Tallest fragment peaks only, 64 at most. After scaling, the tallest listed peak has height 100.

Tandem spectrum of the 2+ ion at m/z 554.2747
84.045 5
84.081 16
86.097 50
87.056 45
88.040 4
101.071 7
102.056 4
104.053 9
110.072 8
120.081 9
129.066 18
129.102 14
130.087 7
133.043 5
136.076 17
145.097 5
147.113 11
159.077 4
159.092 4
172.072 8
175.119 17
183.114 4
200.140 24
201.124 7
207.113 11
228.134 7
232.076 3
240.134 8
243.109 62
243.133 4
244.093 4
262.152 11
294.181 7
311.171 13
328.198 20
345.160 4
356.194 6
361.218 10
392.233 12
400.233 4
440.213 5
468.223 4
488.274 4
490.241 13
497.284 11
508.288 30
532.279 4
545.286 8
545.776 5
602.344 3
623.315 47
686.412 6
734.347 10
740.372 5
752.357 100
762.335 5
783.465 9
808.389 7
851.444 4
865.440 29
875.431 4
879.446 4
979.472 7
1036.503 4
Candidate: AGNIEDFVSR (almost certain)
PTMs: none | Precursor mass error: -0.7 ppm | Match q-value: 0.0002 | Source protein: Glucans biosynthesis glucosyltransferase H (mdoH, A0ABX6EP01) | Residues whose order the peaks leave open: none
Assigned peaks: {"y6": 752.357, "b3": 243.109, "imm(L/I)": 86.097, "y5": 623.315, "imm(N)": 87.056, "y4": 508.288, "y7": 865.440, "internal-NI-CO": 200.140, "a4": 328.198, "b2": 129.066, "y1": 175.119, "y8++": 490.241, "y2": 262.152, "y3": 361.218, "y6-H2O": 734.347, "imm(F)": 120.081, "internal-GN": 172.072, "a2": 101.071, "internal-NI": 228.134, "b4": 356.194, "imm(E-H2O)": 84.045, "imm(E)": 102.056, "imm(D)": 88.040, "internal-IE": 243.133, "y9": 1036.503}

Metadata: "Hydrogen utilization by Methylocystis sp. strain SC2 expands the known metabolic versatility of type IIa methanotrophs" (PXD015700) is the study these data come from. The sample derives from Methylocystis hydrogenophila. Cell pellets lysed by sonication in 2% sodium deoxycholate with TCEP at 95 °C, alkylated with iodoacetamide, digested with LysC and trypsin, SDC removed with TFA, C18 desalted; label-free LC-MS/MS on Q Exactive. Sample conditions: strain: SC2; material: cells. Cleavage enzyme: trypsin. Analysis was carried out on Q Exactive.